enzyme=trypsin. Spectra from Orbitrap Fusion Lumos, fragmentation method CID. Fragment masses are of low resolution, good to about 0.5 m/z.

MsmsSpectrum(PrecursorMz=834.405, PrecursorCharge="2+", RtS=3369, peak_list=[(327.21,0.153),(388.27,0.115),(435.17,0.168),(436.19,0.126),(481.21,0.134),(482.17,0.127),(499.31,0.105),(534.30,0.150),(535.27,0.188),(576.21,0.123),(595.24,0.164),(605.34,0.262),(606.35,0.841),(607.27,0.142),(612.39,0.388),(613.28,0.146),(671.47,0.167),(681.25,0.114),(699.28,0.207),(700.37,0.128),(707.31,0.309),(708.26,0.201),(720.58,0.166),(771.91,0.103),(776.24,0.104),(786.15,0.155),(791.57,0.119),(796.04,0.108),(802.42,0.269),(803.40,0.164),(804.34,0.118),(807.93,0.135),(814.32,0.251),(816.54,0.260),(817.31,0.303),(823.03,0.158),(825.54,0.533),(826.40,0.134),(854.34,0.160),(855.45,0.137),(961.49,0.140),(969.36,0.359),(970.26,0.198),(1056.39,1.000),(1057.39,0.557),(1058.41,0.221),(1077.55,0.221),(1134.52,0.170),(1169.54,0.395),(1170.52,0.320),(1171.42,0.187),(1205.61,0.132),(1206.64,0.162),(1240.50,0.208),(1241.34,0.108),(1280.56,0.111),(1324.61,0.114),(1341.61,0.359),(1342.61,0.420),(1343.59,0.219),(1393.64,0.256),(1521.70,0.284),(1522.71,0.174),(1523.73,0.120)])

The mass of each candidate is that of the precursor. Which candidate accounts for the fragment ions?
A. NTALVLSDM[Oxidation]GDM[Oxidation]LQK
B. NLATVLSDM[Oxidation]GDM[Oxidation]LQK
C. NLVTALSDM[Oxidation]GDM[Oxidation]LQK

Option C: NLVTALSDM[Oxidation]GDM[Oxidation]LQK.

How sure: almost certain, 99%
Annotated peaks: {"b3+": 327.21, "y3+": 388.27, "b5-H2O+": 481.21, "b5+": 499.31, "y4+": 535.27, "b6-NH3+": 595.24, "b6+": 612.39, "b6+ 13C": 613.28, "b7+": 699.28, "y6+": 707.31, "b8+": 814.32, "precursor-H2O++": 825.54, "y7+": 854.34, "b9+": 961.49, "y8+": 969.36, "y8+ 13C": 970.26, "y9+": 1056.39, "y9+ 13C": 1057.39, "y10+": 1169.54, "y10+ 13C": 1170.52, "y11+": 1240.50, "y11+ 13C": 1241.34, "b12+": 1280.56, "y12+": 1341.61, "b13+": 1393.64, "b14+": 1521.70, "b14+ 13C": 1522.71}